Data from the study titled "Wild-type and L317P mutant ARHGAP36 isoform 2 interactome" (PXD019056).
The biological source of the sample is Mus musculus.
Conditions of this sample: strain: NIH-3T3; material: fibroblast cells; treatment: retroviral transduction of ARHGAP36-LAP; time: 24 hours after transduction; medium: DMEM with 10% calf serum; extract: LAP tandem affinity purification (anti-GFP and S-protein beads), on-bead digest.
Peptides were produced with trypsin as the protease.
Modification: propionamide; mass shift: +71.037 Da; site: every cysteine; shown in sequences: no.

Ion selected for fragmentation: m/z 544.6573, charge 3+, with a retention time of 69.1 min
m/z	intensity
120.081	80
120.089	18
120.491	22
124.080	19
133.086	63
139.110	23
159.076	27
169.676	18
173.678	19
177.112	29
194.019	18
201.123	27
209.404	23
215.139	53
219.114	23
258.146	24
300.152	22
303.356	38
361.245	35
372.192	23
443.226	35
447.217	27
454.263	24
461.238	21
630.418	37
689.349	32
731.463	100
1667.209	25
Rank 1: ELFALDLVTGVLTIK
Certainty: highly likely
Other candidates: n/a
Modifications: none
Chemical formula: C77H130N16O22
Theoretical neutral mass: 1630.9546 Da
Precursor mass error: -2.7 ppm
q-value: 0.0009
Protein: Protocadherin gamma-C3 (Pcdhgc3, Q91XX1)
Measured neutral mass: 1630.950 Da
Peaks accounted for:
731.463,y7
120.081,immonium F
215.139,a2
630.418,y6
443.226,b4-H2O
361.245,y3
689.349,b6
159.076,internal TG
201.123,internal VT
258.146,internal VTG
219.114,internal FA
372.192,b3-H2O
300.152,internal ALD
461.238,b4